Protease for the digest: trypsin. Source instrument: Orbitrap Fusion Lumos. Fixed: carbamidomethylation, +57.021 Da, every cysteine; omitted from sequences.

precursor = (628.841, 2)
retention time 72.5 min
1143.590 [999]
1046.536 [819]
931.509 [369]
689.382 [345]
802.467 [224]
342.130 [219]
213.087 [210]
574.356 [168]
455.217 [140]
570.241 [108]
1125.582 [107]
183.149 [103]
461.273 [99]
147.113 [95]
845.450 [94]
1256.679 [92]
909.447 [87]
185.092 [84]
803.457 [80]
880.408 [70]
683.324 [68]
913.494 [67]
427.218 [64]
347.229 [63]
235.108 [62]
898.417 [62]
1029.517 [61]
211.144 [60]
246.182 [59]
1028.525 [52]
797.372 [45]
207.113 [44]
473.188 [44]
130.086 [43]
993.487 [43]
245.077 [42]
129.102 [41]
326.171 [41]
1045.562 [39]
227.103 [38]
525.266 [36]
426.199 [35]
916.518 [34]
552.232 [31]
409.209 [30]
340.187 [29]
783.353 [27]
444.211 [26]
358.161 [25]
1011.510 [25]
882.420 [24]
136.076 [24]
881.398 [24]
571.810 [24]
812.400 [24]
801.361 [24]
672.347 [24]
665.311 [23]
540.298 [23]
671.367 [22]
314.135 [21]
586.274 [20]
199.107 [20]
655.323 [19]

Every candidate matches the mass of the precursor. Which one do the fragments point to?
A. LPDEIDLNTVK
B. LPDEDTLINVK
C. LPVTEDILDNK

Candidate A, LPDEIDLNTVK. The number of matched b and y ions is 14 for A, 11 for B and 6 for C.

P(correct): 99%
Matched peaks:
* 1143.590 = y10
* 1046.536 = y9
* 931.509 = y8
* 689.382 = y6
* 802.467 = y7
* 342.130 = internal PDE
* 213.087 = internal PD
* 574.356 = y5
* 455.217 = b4
* 570.241 = internal PDEID
* 1125.582 = y10-H2O
* 183.149 = a2
* 461.273 = y4
* 147.113 = y1
* 1256.679 = prec
* 185.092 = internal PD-CO
* 683.324 = b6
* 913.494 = y8-H2O
* 427.218 = a4
* 347.229 = y3
* 1029.517 = y9-NH3
* 211.144 = b2
* 246.182 = y2
* 1028.525 = y9-H2O
* 473.188 = internal DEID
* 130.086 = y1-NH3
* 993.487 = b9-H2O
* 245.077 = internal DE
* 129.102 = y1-H2O
* 326.171 = b3
* 444.211 = internal DLNT
* 358.161 = internal DEI
* 665.311 = b6-H2O
* 671.367 = y6-H2O